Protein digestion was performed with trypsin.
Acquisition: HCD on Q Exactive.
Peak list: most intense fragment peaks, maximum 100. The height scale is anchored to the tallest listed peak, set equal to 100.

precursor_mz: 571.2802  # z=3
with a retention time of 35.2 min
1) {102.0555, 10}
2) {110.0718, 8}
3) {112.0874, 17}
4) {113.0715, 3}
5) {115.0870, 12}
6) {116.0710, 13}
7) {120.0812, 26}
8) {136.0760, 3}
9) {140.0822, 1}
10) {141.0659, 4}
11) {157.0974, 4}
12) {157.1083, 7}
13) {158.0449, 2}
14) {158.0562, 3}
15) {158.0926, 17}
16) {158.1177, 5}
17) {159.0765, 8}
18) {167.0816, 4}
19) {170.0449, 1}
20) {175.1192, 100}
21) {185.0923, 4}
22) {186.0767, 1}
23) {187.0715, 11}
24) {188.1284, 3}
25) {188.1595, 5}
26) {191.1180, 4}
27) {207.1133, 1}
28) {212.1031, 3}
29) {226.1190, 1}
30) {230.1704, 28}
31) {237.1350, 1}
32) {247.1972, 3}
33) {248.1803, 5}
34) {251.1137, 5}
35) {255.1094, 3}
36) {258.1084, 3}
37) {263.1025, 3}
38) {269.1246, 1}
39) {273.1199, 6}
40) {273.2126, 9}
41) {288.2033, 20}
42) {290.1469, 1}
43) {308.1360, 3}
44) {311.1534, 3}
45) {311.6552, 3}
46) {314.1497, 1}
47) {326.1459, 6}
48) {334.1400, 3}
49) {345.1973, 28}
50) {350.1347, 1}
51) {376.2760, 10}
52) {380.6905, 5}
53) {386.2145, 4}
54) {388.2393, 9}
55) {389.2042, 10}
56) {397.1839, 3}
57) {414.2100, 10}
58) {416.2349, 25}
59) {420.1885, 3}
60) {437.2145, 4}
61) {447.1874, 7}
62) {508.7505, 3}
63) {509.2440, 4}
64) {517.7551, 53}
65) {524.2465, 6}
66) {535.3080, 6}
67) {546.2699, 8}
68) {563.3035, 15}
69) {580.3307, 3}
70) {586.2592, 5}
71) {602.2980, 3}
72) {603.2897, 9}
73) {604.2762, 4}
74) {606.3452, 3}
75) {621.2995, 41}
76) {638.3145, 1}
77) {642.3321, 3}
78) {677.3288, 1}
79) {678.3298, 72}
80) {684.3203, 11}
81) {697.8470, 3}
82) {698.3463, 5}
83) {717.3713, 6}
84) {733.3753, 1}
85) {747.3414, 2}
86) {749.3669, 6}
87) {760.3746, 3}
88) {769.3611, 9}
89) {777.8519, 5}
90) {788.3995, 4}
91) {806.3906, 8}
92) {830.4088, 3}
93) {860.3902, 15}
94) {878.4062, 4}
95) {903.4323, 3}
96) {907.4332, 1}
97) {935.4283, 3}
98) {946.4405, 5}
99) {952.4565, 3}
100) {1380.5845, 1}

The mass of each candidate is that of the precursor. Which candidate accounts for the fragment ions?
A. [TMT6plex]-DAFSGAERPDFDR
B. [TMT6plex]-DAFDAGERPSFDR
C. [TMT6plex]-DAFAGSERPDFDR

Option B, [TMT6plex]-DAFDAGERPSFDR. Series b and y, matched ions: 10 for A, 19 for B and 10 for C.

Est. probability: 0.99
Identified fragments: E immonium = 102.06, R-NH3 immonium = 112.09, F immonium = 120.08, internal-PS-CO = 157.10, y1-H2O = 157.11, y1-NH3 = 158.09, internal-DA-CO = 159.08, internal-PS-H2O = 167.08, y1 = 175.12, internal-PS = 185.09, internal-DA = 187.07, intact tag = 230.17, internal-AGE = 258.11, internal-FD = 263.10, y2-NH3 = 273.12, y2 = 290.15, y5²⁺ = 311.15, internal-AFD = 334.14, b1 = 345.20, internal-SFD = 350.13, y6-NH3²⁺ = 380.69, a2 = 388.24, y6²⁺ = 389.20, internal-AGER = 414.21, b2 = 416.23, y3-NH3 = 420.19, y3 = 437.21, internal-PSFD = 447.19, y9-H2O²⁺ = 508.75, y9-NH3²⁺ = 509.24, y9²⁺ = 517.76, y4 = 524.25, a3 = 535.31, b8²⁺ = 546.27, b3 = 563.30, y5-H2O = 603.29, y5-NH3 = 604.28, y5 = 621.30, b10²⁺ = 638.31, b4 = 678.33, y12²⁺ = 684.32, b5 = 749.37, y6-NH3 = 760.37, b12²⁺ = 769.36, b6 = 806.39, a7 = 907.43, b7 = 935.43, y8-NH3 = 946.44